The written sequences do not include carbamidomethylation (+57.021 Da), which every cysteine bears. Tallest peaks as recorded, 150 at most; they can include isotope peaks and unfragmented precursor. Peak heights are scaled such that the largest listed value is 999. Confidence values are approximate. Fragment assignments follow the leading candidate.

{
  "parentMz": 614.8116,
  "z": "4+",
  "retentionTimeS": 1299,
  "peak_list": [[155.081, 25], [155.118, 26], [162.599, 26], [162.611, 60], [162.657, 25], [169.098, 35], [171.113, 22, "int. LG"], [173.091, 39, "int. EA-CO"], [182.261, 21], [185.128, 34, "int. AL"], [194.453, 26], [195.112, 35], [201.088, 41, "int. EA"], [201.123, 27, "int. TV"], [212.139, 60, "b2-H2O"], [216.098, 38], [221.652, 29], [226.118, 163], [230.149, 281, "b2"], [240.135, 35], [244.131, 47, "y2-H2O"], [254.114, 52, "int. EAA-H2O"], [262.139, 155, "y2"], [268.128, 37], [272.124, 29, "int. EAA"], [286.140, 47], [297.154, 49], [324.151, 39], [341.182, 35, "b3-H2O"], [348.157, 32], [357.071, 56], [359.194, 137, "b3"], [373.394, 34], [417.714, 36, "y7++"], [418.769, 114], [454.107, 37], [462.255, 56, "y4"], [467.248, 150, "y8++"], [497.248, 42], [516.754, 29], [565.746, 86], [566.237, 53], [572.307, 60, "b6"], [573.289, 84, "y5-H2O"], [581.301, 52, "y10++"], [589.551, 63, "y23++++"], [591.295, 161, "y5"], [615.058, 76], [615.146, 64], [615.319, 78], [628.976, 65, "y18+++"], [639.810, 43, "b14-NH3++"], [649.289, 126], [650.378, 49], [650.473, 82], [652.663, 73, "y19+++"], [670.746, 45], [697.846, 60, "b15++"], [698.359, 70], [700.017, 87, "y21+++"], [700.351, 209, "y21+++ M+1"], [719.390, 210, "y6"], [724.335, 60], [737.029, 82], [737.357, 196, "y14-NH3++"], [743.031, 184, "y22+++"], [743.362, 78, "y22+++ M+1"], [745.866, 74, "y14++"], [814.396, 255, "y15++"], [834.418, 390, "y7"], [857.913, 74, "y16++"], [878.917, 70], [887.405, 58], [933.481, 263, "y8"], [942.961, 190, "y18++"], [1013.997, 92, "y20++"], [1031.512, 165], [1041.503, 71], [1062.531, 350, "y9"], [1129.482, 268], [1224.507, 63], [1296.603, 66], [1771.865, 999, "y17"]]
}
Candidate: TKEAAALGSHGNSAVEVDKETVDK (0.99)
Molecular formula: C102H170N30O40
Backbone bonds with an ion: 18 of 23
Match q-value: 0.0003
Residues the ladder does not order: G11-A14, T21-V22, D23-K24

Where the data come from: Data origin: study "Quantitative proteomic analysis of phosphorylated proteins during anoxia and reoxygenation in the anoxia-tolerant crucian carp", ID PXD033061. Taxon: Carassius carassius. The sample: material: brain; extract: phosphopeptides (TiO2 enrichment). The proteins had been digested by trypsin. MS used: Q Exactive.